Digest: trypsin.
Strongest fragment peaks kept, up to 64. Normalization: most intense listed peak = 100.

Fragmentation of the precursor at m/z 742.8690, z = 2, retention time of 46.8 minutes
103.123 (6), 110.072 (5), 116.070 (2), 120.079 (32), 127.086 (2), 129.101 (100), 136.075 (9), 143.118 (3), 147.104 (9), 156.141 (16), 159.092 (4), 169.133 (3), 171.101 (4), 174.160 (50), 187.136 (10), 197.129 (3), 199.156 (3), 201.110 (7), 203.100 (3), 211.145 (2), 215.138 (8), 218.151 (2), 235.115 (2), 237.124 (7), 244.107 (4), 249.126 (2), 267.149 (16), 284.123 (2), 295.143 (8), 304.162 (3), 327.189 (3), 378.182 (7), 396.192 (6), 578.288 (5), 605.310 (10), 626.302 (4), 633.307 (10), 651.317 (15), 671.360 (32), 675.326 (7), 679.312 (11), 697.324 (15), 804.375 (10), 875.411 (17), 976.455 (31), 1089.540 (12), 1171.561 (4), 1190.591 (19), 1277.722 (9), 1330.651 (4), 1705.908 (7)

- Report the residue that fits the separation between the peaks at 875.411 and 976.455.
  Gap: 101.044 | Match: threonine (T) | Residue mass: 101.048

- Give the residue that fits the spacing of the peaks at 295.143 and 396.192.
  Spacing 101.049 -> threonine (T), residue mass 101.048.

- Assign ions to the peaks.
  imm(F): 120.079
a(2): 267.149
b(2): 295.143
y(2): 304.162
b(3)-H2O: 378.182
b(3): 396.192
y(5): 675.326
y(6): 804.375
y(7): 875.411
y(8): 976.455
y(9): 1089.540
y(10): 1190.591

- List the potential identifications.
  {"FFTLTAEEIEER": "99%"}

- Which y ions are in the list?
  y2, y5, y6, y7, y8, y9 and y10.

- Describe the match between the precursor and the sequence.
  The calculated m/z comes out at 742.8670, for an error of +2.7 ppm.

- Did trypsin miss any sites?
  None present.